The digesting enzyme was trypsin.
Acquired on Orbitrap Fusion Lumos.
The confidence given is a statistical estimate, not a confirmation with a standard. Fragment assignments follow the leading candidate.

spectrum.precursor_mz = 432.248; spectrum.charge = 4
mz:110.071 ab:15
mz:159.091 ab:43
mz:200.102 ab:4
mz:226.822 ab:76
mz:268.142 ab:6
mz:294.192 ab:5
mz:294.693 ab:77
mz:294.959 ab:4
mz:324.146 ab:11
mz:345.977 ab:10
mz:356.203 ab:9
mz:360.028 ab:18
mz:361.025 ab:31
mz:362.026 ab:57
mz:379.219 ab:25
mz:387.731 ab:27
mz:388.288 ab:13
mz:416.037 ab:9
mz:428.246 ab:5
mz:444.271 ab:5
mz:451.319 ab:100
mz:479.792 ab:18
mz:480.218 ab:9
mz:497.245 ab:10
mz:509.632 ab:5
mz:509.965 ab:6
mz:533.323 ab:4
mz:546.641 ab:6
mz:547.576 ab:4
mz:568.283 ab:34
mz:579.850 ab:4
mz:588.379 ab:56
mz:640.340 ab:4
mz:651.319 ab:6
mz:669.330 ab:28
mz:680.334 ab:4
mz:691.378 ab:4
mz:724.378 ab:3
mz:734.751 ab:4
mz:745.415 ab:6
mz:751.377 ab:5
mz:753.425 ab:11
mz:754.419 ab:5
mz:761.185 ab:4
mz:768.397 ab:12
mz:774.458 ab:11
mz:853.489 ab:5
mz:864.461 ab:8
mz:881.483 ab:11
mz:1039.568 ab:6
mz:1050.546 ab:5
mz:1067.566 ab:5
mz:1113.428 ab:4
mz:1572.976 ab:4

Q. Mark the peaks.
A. immonium H at 110.071, immonium W at 159.091, b2 at 200.102, y2++ at 294.693, int. WH at 324.146, b3 at 356.203, y3-NH3++ at 379.219, y3++ at 387.731, y4++ at 444.271, y1 at 451.319, y5++ at 479.792, int. QRPD at 497.245, y10+++ at 509.632, y10+++ iso1 at 509.965, b5 at 568.283, y7++ at 579.850, y2 at 588.379, b6-H2O at 651.319, b6 at 669.330, b7-NH3 at 751.377, b7 at 768.397, y3 at 774.458

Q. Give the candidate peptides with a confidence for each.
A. AQRPDTVALWHK(tmtpro)
Probability correct: 0.99
Lower-ranked matches: none close

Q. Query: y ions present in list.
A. y1, y2, y3, y4, y5, y7 and y10.

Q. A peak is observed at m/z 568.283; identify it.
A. m/z 568.283: b5, the first 5 residues (AQRPD), charge 1+.

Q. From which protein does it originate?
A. 2-methylcitrate dehydratase (Bd2500, Q6MKA6), residues 374 to 385.

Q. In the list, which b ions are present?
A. b2, b3, b5, b6 and b7.